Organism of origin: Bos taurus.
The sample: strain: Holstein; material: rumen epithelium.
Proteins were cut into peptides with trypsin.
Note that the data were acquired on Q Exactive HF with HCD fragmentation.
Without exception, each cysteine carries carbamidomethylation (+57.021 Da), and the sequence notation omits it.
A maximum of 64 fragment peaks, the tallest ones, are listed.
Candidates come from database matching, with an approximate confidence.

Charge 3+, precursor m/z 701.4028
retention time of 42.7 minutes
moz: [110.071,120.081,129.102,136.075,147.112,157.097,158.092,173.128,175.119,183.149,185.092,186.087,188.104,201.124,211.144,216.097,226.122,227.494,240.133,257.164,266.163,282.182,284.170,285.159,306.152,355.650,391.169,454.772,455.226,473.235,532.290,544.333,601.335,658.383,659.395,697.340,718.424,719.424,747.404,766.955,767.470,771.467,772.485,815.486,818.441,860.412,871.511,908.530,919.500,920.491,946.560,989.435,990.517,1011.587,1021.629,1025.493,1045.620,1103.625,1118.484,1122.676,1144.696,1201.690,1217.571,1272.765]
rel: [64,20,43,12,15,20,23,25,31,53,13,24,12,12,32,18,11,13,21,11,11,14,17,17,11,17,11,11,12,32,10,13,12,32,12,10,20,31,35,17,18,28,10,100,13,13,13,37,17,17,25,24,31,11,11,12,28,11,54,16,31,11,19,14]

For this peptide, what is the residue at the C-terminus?
Residue: arginine (R).

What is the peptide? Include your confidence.
* NTKEPPLSLTIHLTSPVVR (confidence 99%)

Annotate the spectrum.
y15²⁺ 815.486
imm. H 110.071
y8 908.530
b4 473.235
y6 658.383
y1 175.119
y7 771.467
y1-NH3 158.092
y13²⁺ 718.424
b2 216.097
y14²⁺ 766.955
y10 1122.676
y16-NH3²⁺ 871.511
b4-H2O 455.226
a2 188.104
y2-NH3 257.164
y8²⁺ 454.772
y9 1021.629
b10-H2O²⁺ 532.290

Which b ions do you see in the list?
b2 and b4.

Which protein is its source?
Interleukin enhancer binding factor 3 (ILF3, F1MMA0), residues 159 to 177.

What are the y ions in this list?
y1, y6, y7, y8, y9, y10, y13, y14 and y15.